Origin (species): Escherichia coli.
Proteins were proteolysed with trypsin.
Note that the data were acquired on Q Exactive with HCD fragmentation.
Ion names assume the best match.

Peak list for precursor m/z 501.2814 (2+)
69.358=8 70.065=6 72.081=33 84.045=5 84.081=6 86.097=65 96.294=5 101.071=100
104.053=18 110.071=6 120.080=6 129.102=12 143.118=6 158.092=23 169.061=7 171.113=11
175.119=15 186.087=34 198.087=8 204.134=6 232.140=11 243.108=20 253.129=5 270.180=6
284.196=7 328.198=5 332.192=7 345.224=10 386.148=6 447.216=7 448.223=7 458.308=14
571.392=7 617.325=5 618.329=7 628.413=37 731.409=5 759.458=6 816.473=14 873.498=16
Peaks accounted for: 101.071: a(1) | 86.097: immonium L/I | 628.413: y(6) | 186.087: b(2) | 158.092: a(2) | 243.108: b(3) | 104.053: immonium M | 873.498: y(9) | 175.119: y(1) | 816.473: y(8) | 458.308: y(4) | 232.140: y(2) | 171.113: internal GL | 345.224: y(3) | 284.196: internal GLI | 571.392: y(5) | 143.118: internal GL-28 | 759.458: y(7) | 328.198: y(3)-17
Peptide candidates:
* (+57.02)-AGGMGLILGR, 85%
* another sequence or form, 15%
Mods: carbamidomethylation on the N-terminus; Calculated mass: 1000.5488 Da; Matched intensity: 72%; Backbone bonds with an ion: 9 of 9; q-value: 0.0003; Precursor neutral mass: 1000.548 Da; Residues whose order the peaks leave open: none